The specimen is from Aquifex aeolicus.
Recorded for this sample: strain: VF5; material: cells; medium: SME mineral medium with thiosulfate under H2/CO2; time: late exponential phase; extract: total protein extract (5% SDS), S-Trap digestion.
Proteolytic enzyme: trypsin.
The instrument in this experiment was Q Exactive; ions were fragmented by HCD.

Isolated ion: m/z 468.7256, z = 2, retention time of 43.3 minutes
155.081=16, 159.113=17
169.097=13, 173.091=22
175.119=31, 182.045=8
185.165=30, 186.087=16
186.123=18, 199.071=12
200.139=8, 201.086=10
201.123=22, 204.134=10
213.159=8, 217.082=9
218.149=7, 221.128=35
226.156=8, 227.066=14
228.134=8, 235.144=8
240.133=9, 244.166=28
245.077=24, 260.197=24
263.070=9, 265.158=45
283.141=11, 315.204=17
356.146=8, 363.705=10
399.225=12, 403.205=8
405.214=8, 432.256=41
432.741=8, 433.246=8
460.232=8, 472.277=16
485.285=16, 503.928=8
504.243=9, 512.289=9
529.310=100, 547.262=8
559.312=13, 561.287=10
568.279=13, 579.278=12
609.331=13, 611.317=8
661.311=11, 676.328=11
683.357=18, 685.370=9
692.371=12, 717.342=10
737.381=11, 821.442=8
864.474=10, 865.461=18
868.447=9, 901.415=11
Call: EDYPGVTR
P(correct): 95%
Modifications: none | Theoretical neutral mass: 935.4349 Da | Precursor error: +1.9 ppm | Cleavages seen: 4 of 7 | Protein match: GTPase Der (der, O67749) | Residues: 31-38 | Protein's organism: Aquifex aeolicus | Precursor neutral mass: 935.437 Da
Annotated peaks:
ion	m/z
y1	175.119
a2	217.082
b2-H2O	227.066
b2	245.077
y5²⁺	265.158
y4	432.256
y5-NH3	512.289
y5	529.310
y6	692.371